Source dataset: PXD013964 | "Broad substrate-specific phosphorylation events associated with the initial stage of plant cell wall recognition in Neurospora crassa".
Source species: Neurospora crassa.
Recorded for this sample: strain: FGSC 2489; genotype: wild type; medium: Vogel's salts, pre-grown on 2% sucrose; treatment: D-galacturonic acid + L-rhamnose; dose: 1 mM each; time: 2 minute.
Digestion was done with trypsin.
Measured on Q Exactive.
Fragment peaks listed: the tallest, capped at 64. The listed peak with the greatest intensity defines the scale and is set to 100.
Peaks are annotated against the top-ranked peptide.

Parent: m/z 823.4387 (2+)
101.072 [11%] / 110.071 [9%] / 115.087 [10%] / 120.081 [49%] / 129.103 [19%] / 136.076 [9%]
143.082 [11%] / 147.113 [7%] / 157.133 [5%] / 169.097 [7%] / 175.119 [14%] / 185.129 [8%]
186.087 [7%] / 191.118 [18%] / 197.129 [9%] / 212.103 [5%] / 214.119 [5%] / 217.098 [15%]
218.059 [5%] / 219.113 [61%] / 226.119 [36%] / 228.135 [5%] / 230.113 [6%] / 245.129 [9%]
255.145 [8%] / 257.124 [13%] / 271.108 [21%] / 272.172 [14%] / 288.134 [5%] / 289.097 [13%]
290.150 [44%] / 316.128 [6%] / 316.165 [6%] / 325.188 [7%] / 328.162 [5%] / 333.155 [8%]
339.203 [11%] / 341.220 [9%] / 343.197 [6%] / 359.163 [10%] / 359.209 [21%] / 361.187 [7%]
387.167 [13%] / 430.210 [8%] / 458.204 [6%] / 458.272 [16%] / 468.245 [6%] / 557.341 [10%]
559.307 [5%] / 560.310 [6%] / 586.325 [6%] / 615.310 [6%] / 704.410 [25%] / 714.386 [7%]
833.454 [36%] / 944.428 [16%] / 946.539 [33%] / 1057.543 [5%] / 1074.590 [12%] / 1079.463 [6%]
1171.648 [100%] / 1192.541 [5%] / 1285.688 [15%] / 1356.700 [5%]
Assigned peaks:
175.12  y1 +R
272.17  y2 +P
458.27  y4 +VS
557.34  y5 +V
704.41  y6 +F
833.45  y7 +E
946.54  y8 +I
1074.59  y9 +Q
1171.65  y10 +P
586.33  y10^2+
1285.69  y11 +N
714.39  y13^2+ +AA
219.11  b2 +FA
290.15  b3 +A
361.19  b4 +A
255.15  y2-17
458.20  b5-17
191.12  a2
115.09  int(AA-28)
143.08  int(AA)
186.09  int(AN)
212.10  int(NP)
214.12  int(AAA)
226.12  int(PQ)
257.12  int(AAN)
328.16  int(AAAN)
339.20  int(PQI)
468.25  int(PQIE)
615.31  int(PQIEF)
101.07  immonium Q
120.08  immonium F
Ranked matches:
  FAAANPQIEFVVSPR (99%)
Modified residues: none; Precursor error: +0.3 ppm; Bond coverage: 12 of 14; Protein's organism: Neurospora crassa; Observed mass: 1644.863 Da